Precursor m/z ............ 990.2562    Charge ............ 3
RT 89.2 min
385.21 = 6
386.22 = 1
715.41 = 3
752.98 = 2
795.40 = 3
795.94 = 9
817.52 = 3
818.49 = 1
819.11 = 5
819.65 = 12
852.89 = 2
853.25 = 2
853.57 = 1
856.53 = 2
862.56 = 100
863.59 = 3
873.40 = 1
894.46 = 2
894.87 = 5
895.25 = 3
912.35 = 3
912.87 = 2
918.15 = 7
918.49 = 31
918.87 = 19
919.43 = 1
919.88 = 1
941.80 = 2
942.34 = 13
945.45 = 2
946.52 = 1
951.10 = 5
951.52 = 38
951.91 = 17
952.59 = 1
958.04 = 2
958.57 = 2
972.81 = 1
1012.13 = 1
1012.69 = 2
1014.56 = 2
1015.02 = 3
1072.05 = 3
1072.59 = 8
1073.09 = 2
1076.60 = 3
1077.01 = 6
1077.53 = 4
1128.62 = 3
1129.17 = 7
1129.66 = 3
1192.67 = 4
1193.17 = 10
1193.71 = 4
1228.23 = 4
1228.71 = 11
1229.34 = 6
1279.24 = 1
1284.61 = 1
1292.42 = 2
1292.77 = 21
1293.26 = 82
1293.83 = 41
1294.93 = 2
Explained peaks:
385.21  y4+
958.04  b9++
1014.56  b10++
1072.05  b11++
1128.62  b12++
1193.17  b13++
795.94  b13+++
1228.71  b14++
819.65  b14+++
1293.26  b15++
862.56  b15+++
918.49  b17+++
951.52  b18+++
386.22  y4+ M+1
Sequence: (tmtpro)-K(tmtpro)K(tmtpro)PEGIYSVIDLQAEPAVV - 80% or anything else - 20%

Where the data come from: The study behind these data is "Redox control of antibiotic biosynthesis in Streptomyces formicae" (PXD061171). Sampled organism(s): Streptomyces formicae. Experimental condition: material: whole-cell biomass; medium: SFM agar; time: 5 days growth. Digestion: trypsin. Instrument: Orbitrap Eclipse; fragmentation: CID. The fragment scans are low resolution (about ±0.5 m/z).